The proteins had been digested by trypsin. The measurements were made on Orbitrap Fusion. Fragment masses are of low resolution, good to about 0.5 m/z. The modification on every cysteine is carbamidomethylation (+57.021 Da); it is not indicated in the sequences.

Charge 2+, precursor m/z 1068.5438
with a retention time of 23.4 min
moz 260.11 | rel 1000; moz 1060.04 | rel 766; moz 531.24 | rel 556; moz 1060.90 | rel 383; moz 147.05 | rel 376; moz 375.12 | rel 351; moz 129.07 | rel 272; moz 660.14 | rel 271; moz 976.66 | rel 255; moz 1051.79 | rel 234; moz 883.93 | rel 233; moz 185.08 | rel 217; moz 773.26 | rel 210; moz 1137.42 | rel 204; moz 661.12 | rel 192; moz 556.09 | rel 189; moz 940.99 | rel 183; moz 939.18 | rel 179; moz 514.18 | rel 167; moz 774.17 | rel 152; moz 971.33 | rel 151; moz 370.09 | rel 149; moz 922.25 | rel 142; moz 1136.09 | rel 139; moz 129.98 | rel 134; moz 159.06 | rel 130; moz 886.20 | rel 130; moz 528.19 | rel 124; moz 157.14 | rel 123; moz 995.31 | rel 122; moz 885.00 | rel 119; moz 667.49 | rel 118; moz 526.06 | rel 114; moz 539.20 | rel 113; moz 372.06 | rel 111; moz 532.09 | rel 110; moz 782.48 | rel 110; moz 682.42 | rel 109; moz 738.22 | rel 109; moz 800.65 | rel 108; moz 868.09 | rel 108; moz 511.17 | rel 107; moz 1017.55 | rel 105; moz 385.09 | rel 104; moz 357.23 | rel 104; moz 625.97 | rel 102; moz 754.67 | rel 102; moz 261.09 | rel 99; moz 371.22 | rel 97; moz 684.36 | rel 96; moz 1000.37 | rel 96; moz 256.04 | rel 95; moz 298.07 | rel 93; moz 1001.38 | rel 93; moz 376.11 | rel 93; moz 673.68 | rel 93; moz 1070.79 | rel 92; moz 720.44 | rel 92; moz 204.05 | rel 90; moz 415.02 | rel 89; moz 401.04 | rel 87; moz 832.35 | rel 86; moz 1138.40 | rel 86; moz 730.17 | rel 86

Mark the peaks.
147.05  y1 +K
260.11  y2 +I
375.12  y3 +D
531.24  y5 +GV
660.14  y6 +E
773.26  y7 +L
1000.37  y9 +NL
1137.42  y10 +H
883.93  y15^2
940.99  y16^2 +N
976.66  y17^2 +A
185.08  b2 +IA
256.04  b3 +A
370.09  b4 +N
556.09  b5 +W
684.36  b6 +Q
129.07  y1-H2O
514.18  y5-NH3
539.20  b5-NH3
157.14  a2
528.19  a5
159.06  imm(W)
376.11  y3 13C
532.09  y5 13C
1138.40  y10 13C

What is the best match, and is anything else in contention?
IAANWQNSNHNLLEGVDIK
Estimated probability: 99%

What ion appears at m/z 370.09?
What appears at m/z 370.09 is b4, namely the first 4 residues (IAAN), charge 1+.

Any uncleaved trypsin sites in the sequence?
No.